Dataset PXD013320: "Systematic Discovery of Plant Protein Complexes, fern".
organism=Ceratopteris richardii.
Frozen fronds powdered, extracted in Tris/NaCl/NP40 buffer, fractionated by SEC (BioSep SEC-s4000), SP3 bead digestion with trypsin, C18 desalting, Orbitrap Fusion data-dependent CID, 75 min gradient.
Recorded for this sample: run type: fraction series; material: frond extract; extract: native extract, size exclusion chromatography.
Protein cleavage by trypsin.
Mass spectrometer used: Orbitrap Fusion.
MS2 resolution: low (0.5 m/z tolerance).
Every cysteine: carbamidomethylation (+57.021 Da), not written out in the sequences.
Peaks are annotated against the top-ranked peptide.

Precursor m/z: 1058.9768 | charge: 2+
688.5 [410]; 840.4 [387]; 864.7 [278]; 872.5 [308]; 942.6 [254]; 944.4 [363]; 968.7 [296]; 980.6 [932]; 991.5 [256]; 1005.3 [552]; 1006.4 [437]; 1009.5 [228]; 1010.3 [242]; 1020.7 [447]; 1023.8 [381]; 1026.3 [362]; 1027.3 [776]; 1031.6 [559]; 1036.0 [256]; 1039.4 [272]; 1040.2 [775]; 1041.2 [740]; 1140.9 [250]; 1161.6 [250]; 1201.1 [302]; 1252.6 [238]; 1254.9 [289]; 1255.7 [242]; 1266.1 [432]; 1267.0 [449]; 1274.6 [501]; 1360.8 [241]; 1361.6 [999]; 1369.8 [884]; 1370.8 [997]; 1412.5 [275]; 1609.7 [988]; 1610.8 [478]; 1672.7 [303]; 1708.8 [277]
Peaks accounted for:
mz,ion
688.5,y6
1031.6,y9 +DEV
1274.6,y11 +NE
1361.6,y12 +S
1609.7,y14 +TM[Oxidation]
1708.8,y15 +V
1672.7,b15
1412.5,b13-NH3
1610.8,y14 iso1
Potential peptides: {"GFGFVTM[Oxidation]SNEDEVNEALNK": "very likely"}
Calculated monoisotopic mass: 2115.9419 Da
Explained intensity: 27%
Species: Ceratopteris richardii
Observed mass: 2115.939 Da
Residues the ladder does not order: G1-F4, T6-M7, N9-E10, D11-V13, N14-E15, A16-K19